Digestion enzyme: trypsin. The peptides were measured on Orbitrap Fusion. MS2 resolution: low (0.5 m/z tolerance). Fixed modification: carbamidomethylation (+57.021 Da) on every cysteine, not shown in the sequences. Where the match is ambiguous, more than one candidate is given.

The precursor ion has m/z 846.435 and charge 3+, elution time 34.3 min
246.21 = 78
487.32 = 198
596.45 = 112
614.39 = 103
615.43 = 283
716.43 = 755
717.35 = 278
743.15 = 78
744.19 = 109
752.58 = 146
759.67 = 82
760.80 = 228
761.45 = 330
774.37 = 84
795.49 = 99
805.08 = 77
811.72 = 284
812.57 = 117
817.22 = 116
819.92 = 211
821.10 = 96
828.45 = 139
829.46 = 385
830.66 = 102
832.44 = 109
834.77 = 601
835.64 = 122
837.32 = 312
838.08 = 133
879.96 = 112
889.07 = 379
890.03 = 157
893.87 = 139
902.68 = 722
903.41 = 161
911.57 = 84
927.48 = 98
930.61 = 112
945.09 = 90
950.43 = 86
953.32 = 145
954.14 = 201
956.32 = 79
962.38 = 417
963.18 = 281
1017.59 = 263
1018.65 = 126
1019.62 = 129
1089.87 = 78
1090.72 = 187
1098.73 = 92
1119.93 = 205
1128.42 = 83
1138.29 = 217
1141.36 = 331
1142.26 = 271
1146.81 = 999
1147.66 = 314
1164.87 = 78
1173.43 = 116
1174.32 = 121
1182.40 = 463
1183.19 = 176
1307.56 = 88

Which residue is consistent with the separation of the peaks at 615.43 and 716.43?
Observed difference: 101.00. Matching residue: threonine (T). Residue mass: 101.05.

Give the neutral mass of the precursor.
2536.283 Da, from (m/z − 1.00728) × 3.

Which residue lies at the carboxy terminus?
Arginine, i.e. R.

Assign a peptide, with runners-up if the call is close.
SLVSNLFSGNSTGQGASTITQQLAR (prob. 0.99)

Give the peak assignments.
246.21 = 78 y2
487.32 = 198 y4
596.45 = 112 ?
614.39 = 103 b6
615.43 = 283 y5
716.43 = 755 y6
717.35 = 278 y6 M+1
743.15 = 78 ?
744.19 = 109 ?
752.58 = 146 ?
759.67 = 82 ?
760.80 = 228 b16^2
761.45 = 330 b7
774.37 = 84 ?
795.49 = 99 b17-H2O^2
805.08 = 77 ?
811.72 = 284 ?
812.57 = 117 ?
817.22 = 116 y16^2
819.92 = 211 ?
821.10 = 96 ?
828.45 = 139 ?
829.46 = 385 y7
830.66 = 102 y7 M+1
832.44 = 109 ?
834.77 = 601 ?
835.64 = 122 ?
837.32 = 312 ?
838.08 = 133 ?
879.96 = 112 y18-H2O^2
889.07 = 379 y18^2
890.03 = 157 ?
893.87 = 139 ?
902.68 = 722 b19-H2O^2
903.41 = 161 ?
911.57 = 84 b19^2
927.48 = 98 ?
930.61 = 112 y8
945.09 = 90 ?
950.43 = 86 ?
953.32 = 145 ?
954.14 = 201 ?
956.32 = 79 ?
962.38 = 417 y19^2 or b20^2
963.18 = 281 ?
1017.59 = 263 y9
1018.65 = 126 y9 M+1
1019.62 = 129 ?
1089.87 = 78 b22^2
1090.72 = 187 ?
1098.73 = 92 ?
1119.93 = 205 y22^2
1128.42 = 83 ?
1138.29 = 217 ?
1141.36 = 331 ?
1142.26 = 271 ?
1146.81 = 999 b23^2
1147.66 = 314 ?
1164.87 = 78 ?
1173.43 = 116 ?
1174.32 = 121 ?
1182.40 = 463 b24^2
1183.19 = 176 ?
1307.56 = 88 ?

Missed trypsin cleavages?
It has none.

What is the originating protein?
Penicillin-binding protein 1A (PTZ04_04580, A0ABT5UKU9), residues 125 to 149 (shared; other genes: 2).

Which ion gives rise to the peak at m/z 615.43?
The identity of the m/z 615.43 peak is y5: the last 5 residues (QQLAR), charge 1+.